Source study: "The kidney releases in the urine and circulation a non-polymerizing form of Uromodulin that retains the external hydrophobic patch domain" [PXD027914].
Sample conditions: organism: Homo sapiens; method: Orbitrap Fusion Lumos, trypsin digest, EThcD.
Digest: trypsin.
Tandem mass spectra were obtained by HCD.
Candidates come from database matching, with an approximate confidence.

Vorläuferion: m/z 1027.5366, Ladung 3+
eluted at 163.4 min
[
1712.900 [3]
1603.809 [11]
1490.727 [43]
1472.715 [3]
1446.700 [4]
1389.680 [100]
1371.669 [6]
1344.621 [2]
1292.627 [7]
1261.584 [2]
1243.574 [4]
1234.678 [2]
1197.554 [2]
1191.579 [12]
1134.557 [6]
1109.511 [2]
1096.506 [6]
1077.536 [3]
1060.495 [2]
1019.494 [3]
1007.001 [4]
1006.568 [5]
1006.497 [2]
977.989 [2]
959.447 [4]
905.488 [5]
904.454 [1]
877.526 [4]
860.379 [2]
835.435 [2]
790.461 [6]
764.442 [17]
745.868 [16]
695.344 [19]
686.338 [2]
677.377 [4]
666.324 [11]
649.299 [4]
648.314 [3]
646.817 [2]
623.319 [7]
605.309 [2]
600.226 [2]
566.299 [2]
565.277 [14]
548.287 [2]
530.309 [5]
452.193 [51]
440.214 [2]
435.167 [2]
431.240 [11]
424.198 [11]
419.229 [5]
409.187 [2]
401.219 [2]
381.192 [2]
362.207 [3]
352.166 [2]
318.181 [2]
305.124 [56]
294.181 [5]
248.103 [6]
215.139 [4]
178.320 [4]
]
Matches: {"AIAYYASLPINDPESLQDIELPAPVAGPR": "90%"}
Theoretical neutral mass: 3079.5866 Da | Precursor error: +0.4 ppm | Matched intensity: 7% | Cleavages seen: 5 of 28
Labelled peaks:
* 401.22 = b4-H2O
* 419.23 = b4
* 440.21 = int(PIND)
* 764.44 = y8
* 835.44 = b8-H2O
* 877.53 = y9
* 1006.57 = y10
* 1234.68 = y12